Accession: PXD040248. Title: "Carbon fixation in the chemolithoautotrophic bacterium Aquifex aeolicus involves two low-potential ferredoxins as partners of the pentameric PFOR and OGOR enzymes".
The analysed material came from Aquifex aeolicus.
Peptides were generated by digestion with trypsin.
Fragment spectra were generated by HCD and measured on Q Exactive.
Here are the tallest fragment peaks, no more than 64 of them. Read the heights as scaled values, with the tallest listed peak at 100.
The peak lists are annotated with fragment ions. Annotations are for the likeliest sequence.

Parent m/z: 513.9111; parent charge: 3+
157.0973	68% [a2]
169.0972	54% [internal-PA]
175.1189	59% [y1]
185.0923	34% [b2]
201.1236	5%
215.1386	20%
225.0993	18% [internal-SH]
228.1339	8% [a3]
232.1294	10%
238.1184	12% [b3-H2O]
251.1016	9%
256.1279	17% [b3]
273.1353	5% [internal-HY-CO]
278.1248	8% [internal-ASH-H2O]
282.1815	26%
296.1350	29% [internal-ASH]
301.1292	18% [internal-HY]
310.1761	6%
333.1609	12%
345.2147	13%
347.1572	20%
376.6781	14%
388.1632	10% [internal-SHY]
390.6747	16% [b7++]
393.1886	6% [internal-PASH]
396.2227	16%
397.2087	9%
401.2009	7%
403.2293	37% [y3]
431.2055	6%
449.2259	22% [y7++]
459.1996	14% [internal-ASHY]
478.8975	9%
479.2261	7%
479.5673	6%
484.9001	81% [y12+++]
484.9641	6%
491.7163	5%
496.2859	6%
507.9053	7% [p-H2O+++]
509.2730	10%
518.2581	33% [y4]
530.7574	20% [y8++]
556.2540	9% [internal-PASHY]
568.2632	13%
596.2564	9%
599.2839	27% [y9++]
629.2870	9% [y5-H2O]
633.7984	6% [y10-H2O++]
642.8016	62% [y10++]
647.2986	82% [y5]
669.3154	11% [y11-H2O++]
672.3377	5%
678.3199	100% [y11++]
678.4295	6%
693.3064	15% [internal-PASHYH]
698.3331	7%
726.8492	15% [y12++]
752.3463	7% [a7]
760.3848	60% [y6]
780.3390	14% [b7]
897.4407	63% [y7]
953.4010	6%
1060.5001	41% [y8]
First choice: SPASHYHIEDLDR (0.99)
Calculated monoisotopic mass: 1538.7114 Da; Precursor mass error: +0.1 ppm; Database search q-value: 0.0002; Source protein: Dihydroxy-acid dehydratase (ilvD, O67009); Termini: one end was not made by the enzyme; Order taken from the database: L11-D12